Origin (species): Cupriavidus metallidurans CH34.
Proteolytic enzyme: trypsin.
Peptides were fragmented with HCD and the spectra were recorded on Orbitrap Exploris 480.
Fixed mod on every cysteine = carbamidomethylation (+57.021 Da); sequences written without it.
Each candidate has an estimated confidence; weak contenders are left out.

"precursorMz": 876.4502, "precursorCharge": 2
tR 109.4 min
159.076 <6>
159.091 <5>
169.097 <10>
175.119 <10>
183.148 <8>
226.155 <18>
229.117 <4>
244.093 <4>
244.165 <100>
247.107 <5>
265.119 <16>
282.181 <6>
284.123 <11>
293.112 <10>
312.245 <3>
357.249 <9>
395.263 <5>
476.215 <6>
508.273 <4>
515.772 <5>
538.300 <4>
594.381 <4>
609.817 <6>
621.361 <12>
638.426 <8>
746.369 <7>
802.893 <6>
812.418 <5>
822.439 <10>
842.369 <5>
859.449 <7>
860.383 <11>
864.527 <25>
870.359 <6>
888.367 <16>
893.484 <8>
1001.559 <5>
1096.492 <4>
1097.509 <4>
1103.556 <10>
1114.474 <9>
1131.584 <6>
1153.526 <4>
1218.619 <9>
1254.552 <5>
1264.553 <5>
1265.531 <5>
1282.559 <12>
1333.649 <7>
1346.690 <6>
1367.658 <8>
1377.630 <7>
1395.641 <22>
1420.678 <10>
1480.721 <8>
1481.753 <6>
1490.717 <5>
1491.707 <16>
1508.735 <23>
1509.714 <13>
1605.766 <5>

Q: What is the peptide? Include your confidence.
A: EYLDETHPEPALLPK
Certainty: 99%

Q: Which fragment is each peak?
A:
  169.097 int PA
  226.155 y_2-H2O
  229.117 int LD
  244.165 y_2
  265.119 a_2
  282.181 int PAL
  293.112 b_2
  357.249 y_3
  395.263 int PALL
  508.273 int PEPAL
  621.361 int PEPALL
  638.426 y_6
  860.383 a_7
  864.527 y_8
  870.359 b_7-H2O
  888.367 b_7
  1001.559 y_9
  1114.474 b_9
  1264.553 b_11-H2O
  1282.559 b_11
  1346.690 y_12
  1377.630 b_12-H2O
  1395.641 b_12
  1480.721 a_13
  1490.717 b_13-H2O
  1508.735 b_13
  1605.766 b_14

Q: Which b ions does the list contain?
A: b2, b7, b9, b11, b12, b13 and b14.

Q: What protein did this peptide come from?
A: Maleylacetoacetate isomerase (maiA, Q1LRR0), residues 73 to 87.

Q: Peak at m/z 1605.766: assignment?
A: mz=1605.766; ion=b_14; description=the first 14 residues (EYLDETHPEPALLP), charge 1+